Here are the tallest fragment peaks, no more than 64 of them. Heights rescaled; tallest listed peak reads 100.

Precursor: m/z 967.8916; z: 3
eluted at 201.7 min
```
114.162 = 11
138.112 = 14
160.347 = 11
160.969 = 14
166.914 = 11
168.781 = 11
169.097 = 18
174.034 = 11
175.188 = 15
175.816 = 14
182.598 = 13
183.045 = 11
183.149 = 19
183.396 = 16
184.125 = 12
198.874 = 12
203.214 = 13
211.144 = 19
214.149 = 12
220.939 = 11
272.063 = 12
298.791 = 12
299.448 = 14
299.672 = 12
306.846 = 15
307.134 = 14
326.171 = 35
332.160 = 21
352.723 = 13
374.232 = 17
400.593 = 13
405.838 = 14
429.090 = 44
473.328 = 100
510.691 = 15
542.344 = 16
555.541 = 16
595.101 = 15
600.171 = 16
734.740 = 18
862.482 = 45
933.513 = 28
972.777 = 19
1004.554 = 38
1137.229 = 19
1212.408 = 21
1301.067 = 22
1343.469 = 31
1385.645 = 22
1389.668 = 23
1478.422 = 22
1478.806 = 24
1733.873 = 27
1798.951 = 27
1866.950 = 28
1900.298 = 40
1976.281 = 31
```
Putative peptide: (tmt)-IVSFADAAVAPIDFPIAPAYAVPK(tmt)
Certainty: toss-up, 60%
Precursor neutral mass: 2900.653 Da
Matched peaks: y2 473.328 | b6 862.482 | b7 933.513 | b8 1004.554

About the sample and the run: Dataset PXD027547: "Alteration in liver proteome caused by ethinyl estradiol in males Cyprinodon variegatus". Taxonomy: Cyprinodon variegatus. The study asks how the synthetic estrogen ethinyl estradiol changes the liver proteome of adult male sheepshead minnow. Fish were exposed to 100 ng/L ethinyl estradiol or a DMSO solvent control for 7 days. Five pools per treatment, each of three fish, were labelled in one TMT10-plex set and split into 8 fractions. Recorded for this sample: run type: fraction series; material: liver; sex: male; TMT mix: 5 ethinyl estradiol 100 ng/L pools and 5 solvent control (DMSO) pools; time: 7 days exposure. Enzyme used for proteolysis: trypsin. Instrument for these spectra: LTQ Orbitrap Elite.